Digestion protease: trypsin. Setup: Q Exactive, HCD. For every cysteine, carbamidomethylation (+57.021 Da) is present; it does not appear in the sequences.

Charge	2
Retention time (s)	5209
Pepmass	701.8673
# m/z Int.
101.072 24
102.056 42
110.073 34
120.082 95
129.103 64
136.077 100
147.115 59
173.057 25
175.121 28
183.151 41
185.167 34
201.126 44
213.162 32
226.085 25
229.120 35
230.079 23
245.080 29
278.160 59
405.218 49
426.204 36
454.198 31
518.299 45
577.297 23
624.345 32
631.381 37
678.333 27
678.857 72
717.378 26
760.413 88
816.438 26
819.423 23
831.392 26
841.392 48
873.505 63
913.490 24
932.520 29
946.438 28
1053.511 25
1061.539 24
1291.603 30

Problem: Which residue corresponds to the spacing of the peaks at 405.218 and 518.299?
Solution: The gap is 113.081, which matches leucine or isoleucine (L/I), residue mass 113.084.

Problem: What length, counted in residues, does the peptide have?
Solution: 13 amino acid residues.

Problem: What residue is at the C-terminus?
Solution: K, lysine.

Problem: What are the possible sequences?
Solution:
1. GDEDLLEIIGNSK [confident, 99%]

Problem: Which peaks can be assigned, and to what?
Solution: 147.115 y1, 405.218 y4, 518.299 y5, 631.381 y6, 760.413 y7, 873.505 y8, 173.057 b2, 129.103 y1-H2O, 102.056 Imm-E

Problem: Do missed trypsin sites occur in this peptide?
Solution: No missed cleavages.

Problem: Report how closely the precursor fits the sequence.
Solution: The m/z should be 701.8566 in theory, so the error is +15.2 ppm.

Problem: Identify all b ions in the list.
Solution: b2.

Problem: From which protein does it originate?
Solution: Cytoplasmic dynein 1 heavy chain 1 (DYNC1H1, Q14204), residues 1633 to 1645.